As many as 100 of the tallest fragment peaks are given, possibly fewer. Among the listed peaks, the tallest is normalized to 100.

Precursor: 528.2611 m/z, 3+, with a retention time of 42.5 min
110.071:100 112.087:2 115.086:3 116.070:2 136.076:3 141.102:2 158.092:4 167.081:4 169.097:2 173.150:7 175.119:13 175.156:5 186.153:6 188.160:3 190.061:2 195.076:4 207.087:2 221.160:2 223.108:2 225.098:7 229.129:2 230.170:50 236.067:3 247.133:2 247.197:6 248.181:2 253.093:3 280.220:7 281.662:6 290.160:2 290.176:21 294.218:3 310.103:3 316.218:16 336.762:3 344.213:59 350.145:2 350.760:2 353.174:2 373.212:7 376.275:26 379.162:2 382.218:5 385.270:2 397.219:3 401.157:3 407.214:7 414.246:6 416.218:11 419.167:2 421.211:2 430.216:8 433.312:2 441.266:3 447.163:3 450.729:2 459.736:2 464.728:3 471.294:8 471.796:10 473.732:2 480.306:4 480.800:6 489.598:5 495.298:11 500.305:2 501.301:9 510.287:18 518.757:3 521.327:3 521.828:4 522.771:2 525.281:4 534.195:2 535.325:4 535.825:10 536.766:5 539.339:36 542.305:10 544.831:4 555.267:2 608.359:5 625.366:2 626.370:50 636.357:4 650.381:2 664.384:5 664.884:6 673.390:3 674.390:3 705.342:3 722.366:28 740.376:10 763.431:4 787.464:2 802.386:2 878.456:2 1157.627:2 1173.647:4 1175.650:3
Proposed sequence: (tmt)-NPS(ph)PDHSYK(tmt) (prob. 99%)
Modifications: a TMT 6/10/11-plex tag on the N-terminus, phosphorylation on S3 and a TMT 6/10/11-plex tag on K9
Elemental formula: C61[13C]8H106N15[15N]2O23P
Calculated mass: 1581.7594 Da
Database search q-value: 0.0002
Organism: Homo sapiens
Order not fixed by the main ion series: S3-P4
Matched peaks: 110.071 (Imm-H) | 136.076 (Imm-Y) | 207.087 (internal-HS-H2O) | 225.098 (internal-HS) | 230.170 (whole tag) | 253.093 (internal-DH) | 316.218 (a1+) | 344.213 (b1+) | 350.145 (internal-PDH) | 373.212 (y4-H2O++) | 376.275 (y1+) | 382.218 (y4++) | 430.216 (b6-H3PO4++) | 441.266 (b2+) | 473.732 (b7-H3PO4++) | 510.287 (b3-H3PO4+) | 521.327 (y2-H2O+) | 522.771 (y7-H3PO4++) | 539.339 (y2+) | 555.267 (b8-H3PO4++) | 608.359 (y3-H2O+) | 626.370 (y3+) | 722.366 (b5-H3PO4+) | 763.431 (y4+) | 878.456 (y5+)

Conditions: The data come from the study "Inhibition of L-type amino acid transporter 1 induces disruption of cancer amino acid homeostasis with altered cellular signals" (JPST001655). The sample was sourced from Homo sapiens. The sample: material: biliary tract cancer cells; strain: KKU-100; time: 15 min; extract: Fe(III)-IMAC phosphopeptide enrichment. The proteins underwent trypsin digestion. Measurements were performed with Q Exactive as the instrument.